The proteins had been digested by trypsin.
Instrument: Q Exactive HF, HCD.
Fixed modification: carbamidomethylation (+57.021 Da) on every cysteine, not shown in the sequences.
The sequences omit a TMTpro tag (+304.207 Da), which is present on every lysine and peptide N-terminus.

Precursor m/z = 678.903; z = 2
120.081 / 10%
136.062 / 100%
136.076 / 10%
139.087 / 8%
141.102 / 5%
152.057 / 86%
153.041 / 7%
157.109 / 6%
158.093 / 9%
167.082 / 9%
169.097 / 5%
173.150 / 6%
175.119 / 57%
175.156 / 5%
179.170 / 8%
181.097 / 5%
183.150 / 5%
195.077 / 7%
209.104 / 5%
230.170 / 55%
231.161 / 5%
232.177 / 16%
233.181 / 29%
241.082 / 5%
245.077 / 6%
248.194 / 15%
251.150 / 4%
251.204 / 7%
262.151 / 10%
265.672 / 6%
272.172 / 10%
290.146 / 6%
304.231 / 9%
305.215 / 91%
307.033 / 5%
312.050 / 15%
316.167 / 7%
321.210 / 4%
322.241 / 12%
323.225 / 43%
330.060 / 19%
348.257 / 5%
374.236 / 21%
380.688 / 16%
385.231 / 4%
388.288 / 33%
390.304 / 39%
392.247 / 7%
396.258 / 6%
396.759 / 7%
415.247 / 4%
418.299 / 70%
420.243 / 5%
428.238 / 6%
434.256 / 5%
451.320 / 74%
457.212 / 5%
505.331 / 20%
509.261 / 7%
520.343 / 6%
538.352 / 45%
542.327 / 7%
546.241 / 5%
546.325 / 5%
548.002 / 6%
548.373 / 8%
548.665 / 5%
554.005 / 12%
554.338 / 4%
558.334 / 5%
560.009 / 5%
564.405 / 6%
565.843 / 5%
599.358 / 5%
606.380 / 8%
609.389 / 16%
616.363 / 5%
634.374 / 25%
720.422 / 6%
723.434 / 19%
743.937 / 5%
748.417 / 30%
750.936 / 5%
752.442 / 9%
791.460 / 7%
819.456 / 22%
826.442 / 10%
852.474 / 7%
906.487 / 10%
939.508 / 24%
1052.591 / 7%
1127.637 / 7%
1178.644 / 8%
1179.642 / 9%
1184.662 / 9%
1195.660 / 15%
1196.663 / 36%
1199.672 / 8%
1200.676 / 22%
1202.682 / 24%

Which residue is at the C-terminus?
K (lysine).

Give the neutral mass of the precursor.
Multiplying (m/z − 1.00728) by 2 gives a neutral mass of 1355.791 Da.

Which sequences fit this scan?
LSENASK
Certainty: near certain, 99%
Alternative assignments: n/a

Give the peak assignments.
305.215 → intact tag
390.304 → a1
418.299 → b1
451.320 → y1
505.331 → b2
520.343 → y2-H2O
538.352 → y2
606.380 → a3
609.389 → y3
616.363 → b3-H2O
634.374 → b3
720.422 → a4
723.434 → y4
748.417 → b4
791.460 → a5
819.456 → b5
852.474 → y5
906.487 → b6
939.508 → y6